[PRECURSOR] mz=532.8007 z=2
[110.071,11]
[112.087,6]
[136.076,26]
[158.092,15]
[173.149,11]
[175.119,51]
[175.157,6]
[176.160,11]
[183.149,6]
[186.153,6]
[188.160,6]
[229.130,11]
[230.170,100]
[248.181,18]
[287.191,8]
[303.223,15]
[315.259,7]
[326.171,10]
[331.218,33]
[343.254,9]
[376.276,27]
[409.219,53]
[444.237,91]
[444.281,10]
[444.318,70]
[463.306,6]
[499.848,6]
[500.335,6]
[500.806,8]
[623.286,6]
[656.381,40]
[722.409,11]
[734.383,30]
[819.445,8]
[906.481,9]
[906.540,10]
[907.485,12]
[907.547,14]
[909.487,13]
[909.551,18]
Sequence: [TMT6plex]-TPIDYAR
Confidence: fair
Other possibilities: [TMT6plex]-TPLDYAR (speculative)
The sequence fits with Ile and with Leu.
Measured neutral mass: 1063.587 Da
Annotation (first sequence): whole tag (230.170), y3 (409.219), y1 (175.119), b4 (656.381), b1 (331.218), y6 (734.383), Y immonium (136.076), a1 (303.223), y1-NH3 (158.092), y2-NH3 (229.130), int(PID) (326.171), b5 (819.445), R-NH3 immonium (112.087)

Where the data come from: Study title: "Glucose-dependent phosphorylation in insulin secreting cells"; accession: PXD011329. Species sampled: Rattus norvegicus. The sample: strain: INS-1E; material: cell lysate; medium: Krebs-Ringer bicarbonate HEPES buffer; multiplexed conditions: high glucose 16.7 mM and low glucose 2.5 mM at 5, 30 and 60 min. enzyme=trypsin. The data come from LTQ Orbitrap Elite.